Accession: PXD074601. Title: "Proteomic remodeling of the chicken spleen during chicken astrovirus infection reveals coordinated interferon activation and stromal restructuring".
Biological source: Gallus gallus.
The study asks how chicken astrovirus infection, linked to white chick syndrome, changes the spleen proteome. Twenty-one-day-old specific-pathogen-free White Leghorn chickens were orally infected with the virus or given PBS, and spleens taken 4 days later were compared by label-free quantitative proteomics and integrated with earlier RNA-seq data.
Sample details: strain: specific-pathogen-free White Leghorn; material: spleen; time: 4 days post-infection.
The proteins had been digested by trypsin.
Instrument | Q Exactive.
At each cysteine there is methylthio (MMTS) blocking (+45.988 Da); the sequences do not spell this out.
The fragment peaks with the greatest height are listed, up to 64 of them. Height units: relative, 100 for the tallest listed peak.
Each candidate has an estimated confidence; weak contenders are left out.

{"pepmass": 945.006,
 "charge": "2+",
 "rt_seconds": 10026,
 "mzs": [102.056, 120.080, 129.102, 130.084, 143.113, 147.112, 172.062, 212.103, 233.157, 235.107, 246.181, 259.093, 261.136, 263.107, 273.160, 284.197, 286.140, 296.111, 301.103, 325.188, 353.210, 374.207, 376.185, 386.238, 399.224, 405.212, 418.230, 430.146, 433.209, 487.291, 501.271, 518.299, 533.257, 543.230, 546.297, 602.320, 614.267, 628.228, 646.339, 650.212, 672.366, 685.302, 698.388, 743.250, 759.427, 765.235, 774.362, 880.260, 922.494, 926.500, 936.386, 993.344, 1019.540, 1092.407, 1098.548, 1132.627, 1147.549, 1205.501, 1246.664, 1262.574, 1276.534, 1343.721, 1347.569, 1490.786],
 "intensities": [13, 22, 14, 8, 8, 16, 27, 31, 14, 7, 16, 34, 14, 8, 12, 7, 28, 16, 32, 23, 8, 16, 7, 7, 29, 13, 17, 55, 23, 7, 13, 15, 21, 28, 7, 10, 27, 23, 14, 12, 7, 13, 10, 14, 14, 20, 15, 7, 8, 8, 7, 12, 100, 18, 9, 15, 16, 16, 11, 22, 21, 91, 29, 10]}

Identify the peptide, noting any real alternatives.
LGLDFPNLPYLIDGDVK [secure, 99%]

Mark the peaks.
{"imm F": 120.080, "y1-H2O": 129.102, "y1-NH3": 130.084, "y1": 147.112, "y2": 246.181, "b3": 284.197, "GLD internal": 286.140, "PNL internal": 325.188, "LPY internal": 374.207, "LDF internal": 376.185, "b4": 399.224, "y4": 418.230, "GLDF internal": 433.209, "LPYL internal": 487.291, "y9-H2O++": 501.271, "a5": 518.299, "y5": 533.257, "b5": 546.297, "PYLID internal": 602.320, "y6": 646.339, "y12++": 672.366, "PNLPYL internal": 698.388, "y7": 759.427, "y8": 922.494, "y9": 1019.540, "y10": 1132.627, "y11": 1246.664, "y12": 1343.721, "y13": 1490.786}

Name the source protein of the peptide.
Glutathione S-transferase 2 (GSTM2, P20136), residues 53 to 69.

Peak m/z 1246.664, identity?
The ion at m/z 1246.664 is y11, corresponding to the last 11 residues (NLPYLIDGDVK), charge 1+.

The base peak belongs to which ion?
m/z 1019.540 corresponds to y9, i.e. the last 9 residues (PYLIDGDVK), charge 1+.

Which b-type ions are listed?
b3, b4 and b5.